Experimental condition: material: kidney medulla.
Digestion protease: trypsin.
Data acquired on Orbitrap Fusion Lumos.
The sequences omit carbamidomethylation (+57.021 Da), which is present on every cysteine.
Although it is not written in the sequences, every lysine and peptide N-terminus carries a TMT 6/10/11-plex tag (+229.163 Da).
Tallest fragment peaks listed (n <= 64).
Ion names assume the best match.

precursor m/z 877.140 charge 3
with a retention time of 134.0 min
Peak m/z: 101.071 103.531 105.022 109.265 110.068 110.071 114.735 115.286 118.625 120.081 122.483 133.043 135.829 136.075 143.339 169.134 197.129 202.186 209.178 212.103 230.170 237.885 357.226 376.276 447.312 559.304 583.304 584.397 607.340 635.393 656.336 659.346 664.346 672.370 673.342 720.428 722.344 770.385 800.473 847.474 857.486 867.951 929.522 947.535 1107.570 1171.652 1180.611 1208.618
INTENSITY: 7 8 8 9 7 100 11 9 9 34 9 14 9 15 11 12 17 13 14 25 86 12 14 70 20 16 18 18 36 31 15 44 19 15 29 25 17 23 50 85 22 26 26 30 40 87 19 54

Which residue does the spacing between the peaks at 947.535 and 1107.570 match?
For a gap of 160.035, the match is cysteine (C) with carbamidomethylation, with residue mass 160.031.

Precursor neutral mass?
2628.398 Da, from (m/z − 1.00728) × 3.

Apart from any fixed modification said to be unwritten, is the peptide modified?
No reportable modification.

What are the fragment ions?
101.071 is immonium Q; 110.071 is immonium H; 120.081 is immonium F; 133.043 is immonium C(cam); 212.103 is internal-PN; 230.170 is tag ion; 376.276 is y1; 447.312 is y2; 584.397 is b3; 635.393 is y4; 673.342 is b9++; 800.473 is b5; 847.474 is y6; 929.522 is b6-H2O; 947.535 is b6; 1107.570 is b7; 1171.652 is y9; 1208.618 is b8

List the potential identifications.
- QLLTDFCTHLPNLPDSTAK (0.99)